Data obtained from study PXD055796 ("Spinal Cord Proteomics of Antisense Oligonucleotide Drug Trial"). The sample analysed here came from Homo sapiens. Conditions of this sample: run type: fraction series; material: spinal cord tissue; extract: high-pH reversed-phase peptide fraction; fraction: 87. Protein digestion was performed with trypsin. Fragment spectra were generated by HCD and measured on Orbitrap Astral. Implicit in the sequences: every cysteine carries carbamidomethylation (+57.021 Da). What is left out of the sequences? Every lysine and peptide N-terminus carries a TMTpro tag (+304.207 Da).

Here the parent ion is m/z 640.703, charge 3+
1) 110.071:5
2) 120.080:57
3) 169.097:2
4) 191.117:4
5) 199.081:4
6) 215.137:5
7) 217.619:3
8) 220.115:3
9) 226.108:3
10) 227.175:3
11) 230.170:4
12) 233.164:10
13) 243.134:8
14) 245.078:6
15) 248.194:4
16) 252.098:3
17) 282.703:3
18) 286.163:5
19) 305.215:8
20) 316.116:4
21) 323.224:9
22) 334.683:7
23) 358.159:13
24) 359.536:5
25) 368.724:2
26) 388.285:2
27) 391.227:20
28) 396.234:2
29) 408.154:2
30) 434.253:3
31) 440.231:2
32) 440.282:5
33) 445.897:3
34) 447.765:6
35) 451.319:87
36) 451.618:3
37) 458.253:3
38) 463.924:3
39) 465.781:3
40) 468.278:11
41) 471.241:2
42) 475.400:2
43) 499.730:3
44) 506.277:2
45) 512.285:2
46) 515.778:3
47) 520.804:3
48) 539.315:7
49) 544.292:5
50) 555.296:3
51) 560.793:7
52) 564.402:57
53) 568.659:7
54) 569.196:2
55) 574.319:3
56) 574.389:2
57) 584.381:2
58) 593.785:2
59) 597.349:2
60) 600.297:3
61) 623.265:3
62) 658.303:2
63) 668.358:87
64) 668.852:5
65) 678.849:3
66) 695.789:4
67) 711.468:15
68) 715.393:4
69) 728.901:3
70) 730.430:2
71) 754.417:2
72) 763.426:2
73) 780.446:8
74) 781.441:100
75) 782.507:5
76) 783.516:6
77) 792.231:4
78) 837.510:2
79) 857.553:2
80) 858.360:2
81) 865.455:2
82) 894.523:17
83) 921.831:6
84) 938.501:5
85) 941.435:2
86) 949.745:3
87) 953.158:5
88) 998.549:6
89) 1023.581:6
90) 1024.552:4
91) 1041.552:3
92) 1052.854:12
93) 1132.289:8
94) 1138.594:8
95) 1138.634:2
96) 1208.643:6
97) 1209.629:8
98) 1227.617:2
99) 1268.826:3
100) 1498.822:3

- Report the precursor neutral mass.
  By the relation M = (m/z − 1.00728) × 3, M is 1919.087 Da.

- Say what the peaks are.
  451.319 → y1 +K
564.402 → y2 +L
282.703 → y2++
711.468 → y3 +F
782.507 → y4 +A
468.278 → b1 +Y
539.315 → b2 +A
668.358 → b3 +E
781.441 → b4 +L
894.523 → b5 +L
1138.594 → b7 +ED
1209.629 → b8 +A
763.426 → b4-H2O
440.282 → a1
215.137 → internal EL-CO
227.175 → internal LL
243.134 → internal EL
245.078 → internal ED
316.116 → internal EDA
358.159 → internal LED
471.241 → internal LLED
120.080 → imm(F)
305.215 → cleaved tag

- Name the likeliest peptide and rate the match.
  YAELLEDAFLK, probability 99%

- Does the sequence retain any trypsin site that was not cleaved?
  No.

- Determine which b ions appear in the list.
  b1, b2, b3, b4, b5, b7 and b8.

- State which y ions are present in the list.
  y1, y2, y3 and y4.

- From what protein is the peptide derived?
  Collagen alpha-1(VI) chain (COL6A1, P12109), residues 793 to 803.